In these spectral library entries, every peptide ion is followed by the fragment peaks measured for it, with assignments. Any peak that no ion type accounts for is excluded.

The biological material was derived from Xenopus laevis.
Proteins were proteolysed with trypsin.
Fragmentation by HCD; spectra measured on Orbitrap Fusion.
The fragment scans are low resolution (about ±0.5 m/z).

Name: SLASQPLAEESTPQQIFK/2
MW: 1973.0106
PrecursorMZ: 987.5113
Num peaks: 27
129.10 15 y1-18
147.02 13 y1
173.09 26 a2
183.18 11 b2-18
201.10 64 b2
272.07 53 b3
294.09 19 y2
341.15 16 b4-18
469.07 27 b5-18
487.20 11 b5
744.41 49 y13^2+
760.38 64 y6
761.40 31 y6 13C
861.34 24 y7
862.33 12 y7 13C
948.34 21 y8
1077.53 31 y9
1078.51 15 y9 13C
1196.57 12 b12-18
1206.44 35 y10
1207.52 23 y10 13C
1277.63 24 y11
1278.49 22 y11 13C
1390.67 10 y12
1391.74 9 y12 13C
1487.63 100 y13
1488.54 89 y13 13C
Match confidence: 0.99

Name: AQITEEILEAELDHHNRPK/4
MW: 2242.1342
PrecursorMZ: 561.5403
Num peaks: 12
129.05 100 y1-18
147.08 26 y1
183.10 19 b2-17
200.08 44 b2
452.33 15 y7^2+
608.87 42 y10^2+
664.37 25 y11-18^2+
673.35 68 y11^2+
788.25 22 y6 or b14-18^2+
903.32 11 y7
915.63 12 y15^2+
966.41 13 y16^2+
Match confidence: 0.99

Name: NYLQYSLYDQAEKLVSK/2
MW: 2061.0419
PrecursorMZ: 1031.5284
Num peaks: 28
129.04 37 y1-18
136.04 27 immonium Y
234.05 35 y2
250.06 75 a2
278.03 100 b2
333.25 20 y3
374.14 19 b3-17
391.07 60 b3
392.15 15 b3 13C
446.19 17 y4
574.19 16 y5
682.16 24 b5
690.78 14 y12^2+
703.32 19 y6
752.32 14 b6-17
836.58 18 y14^2+
893.40 37 y15^2+
902.34 22 y8
1017.47 26 y9
1018.56 20 y9 13C
1180.48 32 y10
1293.71 32 y11
1294.61 21 y11 13C
1380.62 49 y12
1381.66 42 y12 13C
1543.66 25 y13
1671.76 25 y14
1672.74 17 y14 13C
Match confidence: 0.99